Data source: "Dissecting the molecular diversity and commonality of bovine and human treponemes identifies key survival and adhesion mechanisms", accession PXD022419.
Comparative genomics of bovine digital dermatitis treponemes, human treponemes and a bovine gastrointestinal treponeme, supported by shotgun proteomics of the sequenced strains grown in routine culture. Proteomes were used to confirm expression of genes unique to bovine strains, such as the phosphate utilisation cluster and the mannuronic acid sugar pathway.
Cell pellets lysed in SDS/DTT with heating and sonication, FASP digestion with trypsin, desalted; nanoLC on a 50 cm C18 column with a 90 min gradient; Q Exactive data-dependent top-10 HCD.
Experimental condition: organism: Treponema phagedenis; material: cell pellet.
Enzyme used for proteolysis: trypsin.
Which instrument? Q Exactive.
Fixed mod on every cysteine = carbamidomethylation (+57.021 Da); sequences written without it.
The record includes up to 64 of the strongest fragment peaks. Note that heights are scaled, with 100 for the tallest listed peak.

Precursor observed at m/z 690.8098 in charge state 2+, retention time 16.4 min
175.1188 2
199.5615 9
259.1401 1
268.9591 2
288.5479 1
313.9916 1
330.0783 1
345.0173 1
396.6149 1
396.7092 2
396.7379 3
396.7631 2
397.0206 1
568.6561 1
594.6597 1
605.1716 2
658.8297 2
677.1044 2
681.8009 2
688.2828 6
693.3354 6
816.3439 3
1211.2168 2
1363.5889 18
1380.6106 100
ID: RAQGCDGAMSATR
Match probability: 90%
Mods: only the fixed ones | Chemical formula: C51H89N21O20S2 | Monoisotopic mass: 1379.6034 Da | Intensity explained: 70% | Source protein: Nicotinate phosphoribosyltransferase (pncB, A0A0B7H075) | Precursor neutral mass: 1379.605 Da
Assigned peaks:
175.1188 2 y1
199.5615 9 none
259.1401 1 y2-NH3
268.9591 2 none
288.5479 1 none
313.9916 1 none
330.0783 1 none
345.0173 1 none
396.6149 1 none
396.7092 2 none
396.7379 3 none
396.7631 2 none
397.0206 1 none
568.6561 1 none
594.6597 1 none
605.1716 2 none
658.8297 2 none
677.1044 2 none
681.8009 2 precursor-H2O 2+
688.2828 6 b6
693.3354 6 y7
816.3439 3 b8
1211.2168 2 none
1363.5889 18 none
1380.6106 100 precursor